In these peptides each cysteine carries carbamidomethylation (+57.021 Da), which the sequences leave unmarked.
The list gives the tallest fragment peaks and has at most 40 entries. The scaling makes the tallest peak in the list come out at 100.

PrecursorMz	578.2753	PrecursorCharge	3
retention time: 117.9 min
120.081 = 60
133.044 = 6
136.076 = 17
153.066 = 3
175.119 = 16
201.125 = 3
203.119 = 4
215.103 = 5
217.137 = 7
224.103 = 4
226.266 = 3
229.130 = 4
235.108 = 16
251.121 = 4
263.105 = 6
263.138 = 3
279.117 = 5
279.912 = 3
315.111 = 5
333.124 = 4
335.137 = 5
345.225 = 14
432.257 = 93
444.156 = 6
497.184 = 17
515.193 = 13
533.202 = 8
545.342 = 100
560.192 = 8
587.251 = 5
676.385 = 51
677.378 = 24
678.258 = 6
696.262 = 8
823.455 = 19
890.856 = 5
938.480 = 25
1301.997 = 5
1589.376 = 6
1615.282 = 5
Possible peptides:
1. EACTAYVDFMISVAR | high, 99%
PTMs: only the fixed ones
Matched intensity: 82%
Bonds covered: 9 of 14
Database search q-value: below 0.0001
Fragment ions: 120.081: immonium F, 133.044: immonium C(cam), 136.076: immonium Y, 175.119: y1, 201.125: int. IS, 215.103: int. VD, 229.130: y2-NH3, 235.108: int. AY, 251.121: int. FM-CO, 263.105: int. DF, 263.138: int. YV, 279.117: int. FM, 333.124: a3, 345.225: y3, 432.257: y4, 444.156: b4-H2O, 515.193: b5-H2O, 533.202: b5, 545.342: y5, 676.385: y6, 678.258: b6-H2O, 696.262: b6, 823.455: y7, 938.480: y8

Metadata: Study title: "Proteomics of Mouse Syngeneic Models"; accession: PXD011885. Organism of origin: Mus musculus. Conditions of this sample: strain: RENCA; tumor type: renal cancer; extract: membrane-enriched fraction. Peptides were produced with trypsin as the protease. The measurements used Q Exactive as the mass spectrometer and HCD for fragmentation.